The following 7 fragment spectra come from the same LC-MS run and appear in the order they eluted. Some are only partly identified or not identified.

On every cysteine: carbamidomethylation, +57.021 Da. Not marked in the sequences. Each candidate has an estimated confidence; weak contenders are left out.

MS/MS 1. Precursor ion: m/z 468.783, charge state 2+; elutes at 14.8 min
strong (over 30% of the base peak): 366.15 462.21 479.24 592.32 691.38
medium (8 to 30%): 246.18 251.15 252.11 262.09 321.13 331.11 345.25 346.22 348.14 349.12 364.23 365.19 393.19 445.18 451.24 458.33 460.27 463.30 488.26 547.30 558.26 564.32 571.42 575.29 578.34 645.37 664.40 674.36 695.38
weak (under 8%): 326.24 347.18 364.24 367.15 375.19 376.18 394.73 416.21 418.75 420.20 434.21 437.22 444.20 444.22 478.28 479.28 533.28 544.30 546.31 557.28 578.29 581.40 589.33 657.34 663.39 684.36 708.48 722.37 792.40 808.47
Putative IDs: {"NNHLLVVK": "99%"}
Monoisotopic mass: 935.5553 Da
Peak identities:
246.18,y2+
251.15,int HL
252.11,int NH
326.24,int LLV
345.25,y3+
348.14,b3-H2O+
349.12,b3-NH3+
364.23,int HLL
366.15,b3+
451.24,a4+
458.33,y4+
460.27,precursor-NH3++
462.21,b4-NH3+
463.30,int HLLV
479.24,b4+
571.42,y5+
575.29,b5-NH3+
592.32,b5+
674.36,b6-NH3+
691.38,b6+
708.48,y6+

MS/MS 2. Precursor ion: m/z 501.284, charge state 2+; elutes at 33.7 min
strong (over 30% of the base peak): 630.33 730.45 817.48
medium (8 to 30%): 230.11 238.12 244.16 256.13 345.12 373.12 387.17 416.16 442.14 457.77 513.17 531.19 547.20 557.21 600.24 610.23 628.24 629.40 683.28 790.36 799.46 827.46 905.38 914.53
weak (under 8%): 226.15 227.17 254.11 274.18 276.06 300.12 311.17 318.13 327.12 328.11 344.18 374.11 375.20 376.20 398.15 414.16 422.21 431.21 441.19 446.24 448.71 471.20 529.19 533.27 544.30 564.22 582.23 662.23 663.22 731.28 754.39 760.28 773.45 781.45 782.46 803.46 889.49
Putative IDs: {"SPSTELLVR": "90%"}
Monoisotopic mass: 1000.5553 Da
Peak identities:
254.11,b3-H2O+
274.18,y2+
431.21,int STEL
457.77,y8++
629.40,y5+
730.45,y6+
799.46,y7-H2O+
817.48,y7+
827.46,b8+
914.53,y8+

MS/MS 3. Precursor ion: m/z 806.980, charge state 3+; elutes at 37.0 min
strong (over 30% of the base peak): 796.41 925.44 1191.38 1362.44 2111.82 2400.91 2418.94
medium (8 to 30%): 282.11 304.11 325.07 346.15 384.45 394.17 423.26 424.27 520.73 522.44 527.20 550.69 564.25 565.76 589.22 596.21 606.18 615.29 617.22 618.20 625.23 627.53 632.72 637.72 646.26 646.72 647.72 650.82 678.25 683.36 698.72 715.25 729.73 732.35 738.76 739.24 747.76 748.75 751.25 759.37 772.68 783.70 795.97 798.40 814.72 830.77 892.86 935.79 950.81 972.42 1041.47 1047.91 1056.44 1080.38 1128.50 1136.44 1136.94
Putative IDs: {"FCDGHPDCSDTSDENCVYLK": "99%"}
Monoisotopic mass: 2417.9199 Da
Peak identities:
423.26,y3+
520.73,y8++
564.25,y9++
589.22,a5+
617.22,b5+
637.72,b11-H2O++
646.72,b11++
738.76,b13-H2O++
747.76,b13++
796.41,y6+
892.86,y15-H2O++
925.44,y7+
1047.91,y18-NH3++
1080.38,b18++
1136.44,y19++
1136.94,y19++ M+1
1191.38,b10+
2111.82,y18+

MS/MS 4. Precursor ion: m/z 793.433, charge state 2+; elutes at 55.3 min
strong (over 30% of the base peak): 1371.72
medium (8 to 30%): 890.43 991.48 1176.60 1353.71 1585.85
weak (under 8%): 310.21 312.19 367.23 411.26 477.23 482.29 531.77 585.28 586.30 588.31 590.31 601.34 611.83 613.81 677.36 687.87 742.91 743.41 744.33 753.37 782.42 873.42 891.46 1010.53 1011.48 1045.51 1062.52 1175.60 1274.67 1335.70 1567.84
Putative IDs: {"TIPVICNDILDKGK": "90%"}
Monoisotopic mass: 1584.8545 Da
Peak identities:
310.21,int IPV
312.19,b3+
411.26,b4+
531.77,y9++
588.31,y10++
677.36,y12-H2O++
742.91,y13++
743.41,y13++ M+1
1062.52,y9+
1175.60,y10+
1274.67,y11+
1353.71,y12-H2O+
1371.72,y12+
1585.85,precursor+

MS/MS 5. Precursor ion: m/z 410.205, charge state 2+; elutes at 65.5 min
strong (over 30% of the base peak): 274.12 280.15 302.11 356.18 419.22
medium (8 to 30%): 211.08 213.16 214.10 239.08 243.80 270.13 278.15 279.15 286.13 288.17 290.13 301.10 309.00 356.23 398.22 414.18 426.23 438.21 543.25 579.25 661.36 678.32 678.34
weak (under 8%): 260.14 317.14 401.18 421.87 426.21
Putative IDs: unassigned

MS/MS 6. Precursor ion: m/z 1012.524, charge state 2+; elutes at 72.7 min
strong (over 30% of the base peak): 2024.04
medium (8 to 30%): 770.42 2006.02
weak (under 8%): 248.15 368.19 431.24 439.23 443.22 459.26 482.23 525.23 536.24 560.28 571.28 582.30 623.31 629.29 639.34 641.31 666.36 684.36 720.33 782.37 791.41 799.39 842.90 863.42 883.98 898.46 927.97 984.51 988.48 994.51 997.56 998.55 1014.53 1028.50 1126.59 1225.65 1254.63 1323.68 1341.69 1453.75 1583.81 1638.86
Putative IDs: {"GLSQGGALDVENIPLEFHK": "99%"}
Monoisotopic mass: 2023.0375 Da
Peak identities:
368.19,b4-H2O+
431.24,y3+
443.22,b5+
482.23,b6-H2O+
560.28,y4+
571.28,b7+
666.36,b8-H2O+
684.36,b8+
770.42,y6+
782.37,b9-NH3+
791.41,y14++
799.39,b9+
898.46,b10+
997.56,y8+
1126.59,y9+
1225.65,y10+
1254.63,b13+
1323.68,y11-NH3+
1453.75,y12+
1638.86,y15+
2024.04,precursor+

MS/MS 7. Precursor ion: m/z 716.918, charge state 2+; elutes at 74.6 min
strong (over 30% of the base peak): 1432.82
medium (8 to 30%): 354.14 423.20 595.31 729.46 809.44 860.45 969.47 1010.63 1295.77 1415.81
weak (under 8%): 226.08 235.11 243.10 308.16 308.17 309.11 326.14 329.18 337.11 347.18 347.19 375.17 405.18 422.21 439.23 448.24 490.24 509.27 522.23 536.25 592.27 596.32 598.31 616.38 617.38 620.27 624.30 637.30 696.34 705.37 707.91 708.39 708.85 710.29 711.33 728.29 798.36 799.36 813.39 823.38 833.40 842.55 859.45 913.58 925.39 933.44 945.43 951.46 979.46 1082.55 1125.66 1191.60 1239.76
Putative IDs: {"HGLDPAIIAGIISR": "99%"}
Monoisotopic mass: 1431.8198 Da
Peak identities:
308.17,b3+
423.20,b4+
616.38,y6+
707.91,precursor-H2O++
729.46,y7+
842.55,y8+
913.58,y9+
1010.63,y10+
1125.66,y11+
1295.77,y13+
1432.82,precursor+

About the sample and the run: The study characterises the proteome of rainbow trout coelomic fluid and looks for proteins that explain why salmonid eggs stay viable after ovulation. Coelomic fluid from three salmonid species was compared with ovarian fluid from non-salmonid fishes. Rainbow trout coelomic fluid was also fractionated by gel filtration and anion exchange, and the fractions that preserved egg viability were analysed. Protein digestion was performed with trypsin. Instrument | timsTOF Pro.